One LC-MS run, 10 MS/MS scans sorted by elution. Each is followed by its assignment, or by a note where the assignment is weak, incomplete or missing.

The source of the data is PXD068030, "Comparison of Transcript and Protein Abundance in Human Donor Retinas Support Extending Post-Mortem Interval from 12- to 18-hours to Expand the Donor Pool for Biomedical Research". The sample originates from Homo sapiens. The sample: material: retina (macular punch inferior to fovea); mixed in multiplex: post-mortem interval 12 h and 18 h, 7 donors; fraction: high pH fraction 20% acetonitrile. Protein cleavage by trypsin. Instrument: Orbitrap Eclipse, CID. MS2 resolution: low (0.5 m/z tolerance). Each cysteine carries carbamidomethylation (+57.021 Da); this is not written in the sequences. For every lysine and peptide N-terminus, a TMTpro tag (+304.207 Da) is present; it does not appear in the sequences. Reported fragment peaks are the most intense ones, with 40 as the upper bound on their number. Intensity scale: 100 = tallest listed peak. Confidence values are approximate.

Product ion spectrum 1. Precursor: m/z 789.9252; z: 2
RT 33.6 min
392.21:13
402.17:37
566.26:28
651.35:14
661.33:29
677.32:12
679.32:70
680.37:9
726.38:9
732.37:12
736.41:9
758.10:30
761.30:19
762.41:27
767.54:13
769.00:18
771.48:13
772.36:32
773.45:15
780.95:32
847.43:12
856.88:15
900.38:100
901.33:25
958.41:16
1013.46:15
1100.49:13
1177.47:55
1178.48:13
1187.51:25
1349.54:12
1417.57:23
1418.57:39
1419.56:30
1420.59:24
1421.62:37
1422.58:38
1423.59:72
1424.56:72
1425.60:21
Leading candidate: SSSLPASQN[Deamidated]NLR
ID confidence: very strong, 98%
Other possibilities: nothing close
Error: +1.6 ppm
Intensity explained: 46%
Peak assignments: 392.21 = b1+ | 402.17 = y3+ | 566.26 = b3+ | 651.35 = a4+ | 661.33 = b4-H2O+ | 679.32 = b4+ | 680.37 = b4+ iso1 | 732.37 = y6+ | 780.95 = precursor-H2O++ | 847.43 = b6+ | 900.38 = y8+ | 901.33 = y8+ iso1 | 1013.46 = y9+ | 1100.49 = y10+ | 1177.47 = b9+ | 1178.48 = b9+ iso1 | 1187.51 = y11+

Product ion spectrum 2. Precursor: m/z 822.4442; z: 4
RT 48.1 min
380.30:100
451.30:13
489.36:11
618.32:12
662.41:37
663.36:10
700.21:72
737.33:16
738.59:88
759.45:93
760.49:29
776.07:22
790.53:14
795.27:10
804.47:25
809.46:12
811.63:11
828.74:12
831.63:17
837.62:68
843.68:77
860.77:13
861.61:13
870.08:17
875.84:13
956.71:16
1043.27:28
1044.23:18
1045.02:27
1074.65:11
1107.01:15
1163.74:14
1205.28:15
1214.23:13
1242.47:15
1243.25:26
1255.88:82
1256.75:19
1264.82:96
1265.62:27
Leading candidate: DGIARPEEGRPVVSGTGN[Deamidated]DITTPPNK
ID confidence: very weak, 25%
Other possibilities: DGIAR[Deamidated]PEEGRPVVSGTGNDITTPPNK (very weak, 10%)
Positional isomers that this scan does not fully resolve.
Peak assignments for the first candidate: 380.30 = y4++ | 451.30 = y1+ | 662.41 = y3+ | 663.36 = y3+ iso1 | 700.21 = b18+++ | 738.59 = b19+++ | 759.45 = y4+ | 760.49 = y4+ iso1 | 843.68 = b22+++ | 956.71 = y25+++ | 1074.65 = y7+ | 1107.01 = b19++ | 1163.74 = b20++ | 1205.28 = b21-H2O++ | 1214.23 = b21++ | 1255.88 = b22-H2O++ | 1264.82 = b22++

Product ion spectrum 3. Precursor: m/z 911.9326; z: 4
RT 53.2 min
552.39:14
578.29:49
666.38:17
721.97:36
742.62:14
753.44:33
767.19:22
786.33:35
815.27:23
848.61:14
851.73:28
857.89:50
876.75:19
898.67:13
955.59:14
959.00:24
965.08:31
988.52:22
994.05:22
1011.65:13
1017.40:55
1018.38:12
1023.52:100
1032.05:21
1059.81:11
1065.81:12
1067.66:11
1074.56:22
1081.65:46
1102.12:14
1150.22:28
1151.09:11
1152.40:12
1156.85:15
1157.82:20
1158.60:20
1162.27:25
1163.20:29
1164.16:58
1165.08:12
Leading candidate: SAN[Deamidated]GFPYREDEEGAFGEHGSQGTYSNTK
ID confidence: strong, 90%
Other possibilities: nothing close
Error: +1.8 ppm
Intensity explained: 54%
Peak assignments: 552.39 = y2+ | 578.29 = b3+ | 666.38 = y3+ | 721.97 = b10++ | 753.44 = y4+ | 786.33 = b11++ or b19+++ | 857.89 = b21+++ | 965.08 = b24+++ | 988.52 = b15++ | 1017.40 = y6+ or b16++ | 1023.52 = y25+++ | 1074.56 = y7+ | 1081.65 = b17++ | 1102.12 = y18++ | 1150.22 = b18++

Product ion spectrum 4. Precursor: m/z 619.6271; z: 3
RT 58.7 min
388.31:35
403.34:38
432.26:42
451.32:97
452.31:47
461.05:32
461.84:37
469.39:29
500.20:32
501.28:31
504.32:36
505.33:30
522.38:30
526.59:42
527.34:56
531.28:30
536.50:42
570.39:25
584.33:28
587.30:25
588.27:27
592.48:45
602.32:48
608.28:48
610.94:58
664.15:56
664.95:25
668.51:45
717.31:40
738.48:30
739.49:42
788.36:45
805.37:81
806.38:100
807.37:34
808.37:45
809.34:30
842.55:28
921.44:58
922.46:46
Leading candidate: LCN[Deamidated]DLMNCVQER
ID confidence: very weak, 25%
Other possibilities: nothing close
Peak assignments: 403.34 = y6++ | 432.26 = y3+ | 531.28 = y4+ | 664.15 = b8++ | 805.37 = y6+ | 808.37 = b4+ | 809.34 = b4+ iso1 | 921.44 = b5+

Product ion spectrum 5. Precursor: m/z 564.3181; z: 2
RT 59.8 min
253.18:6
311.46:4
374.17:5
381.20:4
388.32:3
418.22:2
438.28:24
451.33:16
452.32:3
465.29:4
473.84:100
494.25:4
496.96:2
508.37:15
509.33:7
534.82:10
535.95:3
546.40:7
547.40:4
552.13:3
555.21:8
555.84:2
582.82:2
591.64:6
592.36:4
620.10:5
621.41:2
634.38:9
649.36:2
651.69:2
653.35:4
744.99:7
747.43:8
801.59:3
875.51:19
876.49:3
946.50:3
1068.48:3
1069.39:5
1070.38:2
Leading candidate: ETVLQAY
ID confidence: very strong, 99%
Other possibilities: nothing close
Error: +1.9 ppm
Intensity explained: 17%
Peak assignments: 253.18 = y2+ | 381.20 = y3+ | 494.25 = y4+ | 634.38 = b3+ | 747.43 = b4+ | 875.51 = b5+ | 876.49 = b5+ iso1 | 946.50 = b6+

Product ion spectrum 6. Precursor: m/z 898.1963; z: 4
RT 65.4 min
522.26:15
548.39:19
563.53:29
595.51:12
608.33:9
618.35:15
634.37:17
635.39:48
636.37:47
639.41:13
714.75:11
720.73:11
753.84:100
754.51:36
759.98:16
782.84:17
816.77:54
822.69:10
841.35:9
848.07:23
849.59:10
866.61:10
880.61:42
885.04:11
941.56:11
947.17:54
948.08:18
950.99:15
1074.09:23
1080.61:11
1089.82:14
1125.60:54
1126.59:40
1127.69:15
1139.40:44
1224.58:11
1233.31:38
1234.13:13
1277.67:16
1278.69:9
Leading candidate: RDPSSNDIN[Deamidated]GGM[Oxidation]EPTPSTVSTPSPSADLLGLR
ID confidence: weak, 60%
Other possibilities: RDPSSN[Deamidated]DINGGM[Oxidation]EPTPSTVSTPSPSADLLGLR (very weak, 10%)
Positional isomers that this scan does not fully resolve.
Peak assignments for the first candidate: 548.39 = a2+ | 563.53 = y11++ | 595.51 = b8++ | 848.07 = b13++ | 849.59 = y17++ | 941.56 = y9+ | 947.17 = b15++ | 1080.61 = b18-H2O++ | 1089.82 = b18++ | 1125.60 = y11+ | 1126.59 = y11+ iso1 | 1139.40 = b19++ | 1233.31 = b21++

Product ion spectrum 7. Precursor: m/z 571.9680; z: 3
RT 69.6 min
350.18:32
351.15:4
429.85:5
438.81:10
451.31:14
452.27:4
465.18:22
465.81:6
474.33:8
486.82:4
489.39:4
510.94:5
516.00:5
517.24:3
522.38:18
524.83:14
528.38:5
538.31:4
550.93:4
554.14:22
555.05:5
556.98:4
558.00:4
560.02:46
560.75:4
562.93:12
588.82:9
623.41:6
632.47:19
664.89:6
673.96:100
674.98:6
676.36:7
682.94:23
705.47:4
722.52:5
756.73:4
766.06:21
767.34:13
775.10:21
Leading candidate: EIEVTATQSTPSF
ID confidence: strong, 90%
Other possibilities: nothing close
Error: +1.7 ppm
Intensity explained: 59%
Peak assignments: 350.18 = y3+ | 351.15 = y3+ iso1 | 438.81 = b5++ | 451.31 = y4+ | 452.27 = y4+ iso1 | 474.33 = b6++ | 524.83 = b7++ | 538.31 = y5+ | 588.82 = b8++ | 632.47 = b9++ | 673.96 = b10-H2O++ | 676.36 = b3+ | 682.94 = b10++ | 766.06 = b12-H2O++ | 767.34 = y7+ | 775.10 = b12++

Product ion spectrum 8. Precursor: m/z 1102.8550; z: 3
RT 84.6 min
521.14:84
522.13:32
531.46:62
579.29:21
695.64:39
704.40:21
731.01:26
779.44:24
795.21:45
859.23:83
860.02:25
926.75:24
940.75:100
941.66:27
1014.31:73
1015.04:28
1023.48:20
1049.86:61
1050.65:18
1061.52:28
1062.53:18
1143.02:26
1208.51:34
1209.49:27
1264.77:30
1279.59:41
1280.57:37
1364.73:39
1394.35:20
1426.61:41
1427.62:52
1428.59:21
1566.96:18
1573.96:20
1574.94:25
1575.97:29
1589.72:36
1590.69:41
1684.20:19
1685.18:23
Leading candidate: RQDLEDSLQAQQYFADAN[Deamidated]EAESWMR
ID confidence: weak, 50%
Other possibilities: RQDLEDSLQAQQ[Deamidated]YFADANEAESWMR (very weak, 35%)
Positional isomers that this scan does not fully resolve.
Peak assignments for the first candidate: 531.46 = b6++ | 579.29 = y4+ | 695.64 = b9++ | 704.40 = b3+ | 731.01 = b10++ | 779.44 = y6+ | 795.21 = b11++ | 859.23 = b12++ | 940.75 = b13++ | 1014.31 = b14++ | 1023.48 = y8+ | 1049.86 = b15++ | 1061.52 = b6+ | 1062.53 = b6+ iso1 | 1143.02 = b17++ | 1209.49 = y10+ | 1264.77 = b19++ | 1280.57 = y11+ | 1364.73 = b21++ | 1427.62 = y12+ | 1428.59 = y12+ iso1 | 1566.96 = b24++ | 1590.69 = y13+

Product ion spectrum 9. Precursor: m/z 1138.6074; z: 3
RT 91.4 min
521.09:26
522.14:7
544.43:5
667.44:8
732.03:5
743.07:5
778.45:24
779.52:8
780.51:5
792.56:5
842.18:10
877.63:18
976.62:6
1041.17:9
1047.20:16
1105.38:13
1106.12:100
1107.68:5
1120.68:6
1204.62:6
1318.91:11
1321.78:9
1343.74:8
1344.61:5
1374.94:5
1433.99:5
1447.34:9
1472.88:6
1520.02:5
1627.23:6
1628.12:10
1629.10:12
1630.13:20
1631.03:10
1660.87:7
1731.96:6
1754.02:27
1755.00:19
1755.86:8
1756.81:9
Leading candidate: AATTEPTEVEEVVPALEPTETLLSEK with a sodium ion in place of a proton (+21.982 Da) (unlocalised)
ID confidence: weak, 40%
Other possibilities: nothing close
Peak assignments: 667.44 = y3+ | 732.03 = b11++ | 778.45 = b5+ | 779.52 = b5+ iso1 | 877.63 = y13++ | 1041.17 = y16++ | 1047.20 = b17++ | 1105.38 = y17++ | 1204.62 = b9+ | 1318.91 = y21++ | 1321.78 = y9+ | 1433.99 = y23++ | 1472.88 = y10+ | 1520.02 = y25++ | 1660.87 = b13+ | 1754.02 = y13+ | 1755.00 = y13+ iso1

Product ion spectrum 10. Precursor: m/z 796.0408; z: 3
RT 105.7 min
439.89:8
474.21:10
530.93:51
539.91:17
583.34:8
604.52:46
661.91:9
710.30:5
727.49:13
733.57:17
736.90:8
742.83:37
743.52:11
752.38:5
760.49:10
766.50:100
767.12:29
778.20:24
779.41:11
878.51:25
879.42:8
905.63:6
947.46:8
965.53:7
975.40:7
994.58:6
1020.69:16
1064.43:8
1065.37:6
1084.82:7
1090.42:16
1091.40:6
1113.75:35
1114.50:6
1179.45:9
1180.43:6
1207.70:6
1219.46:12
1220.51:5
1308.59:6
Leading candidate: DYPVVSIEDPFDQDDWAA
ID confidence: strong, 90%
Other possibilities: nothing close
Error: +1.4 ppm
Intensity explained: 38%
Peak assignments: 439.89 = b5++ | 539.91 = b7++ | 583.34 = b2+ | 604.52 = b8++ | 661.91 = b9++ | 710.30 = b10++ | 878.51 = b5+ | 879.42 = b5+ iso1 | 905.63 = b13++ | 947.46 = b6-H2O+ | 965.53 = b6+ | 1020.69 = b15++ | 1064.43 = y9+ | 1065.37 = y9+ iso1 | 1113.75 = b16++ | 1179.45 = y10+ | 1180.43 = y10+ iso1 | 1207.70 = b8+ | 1308.59 = y11+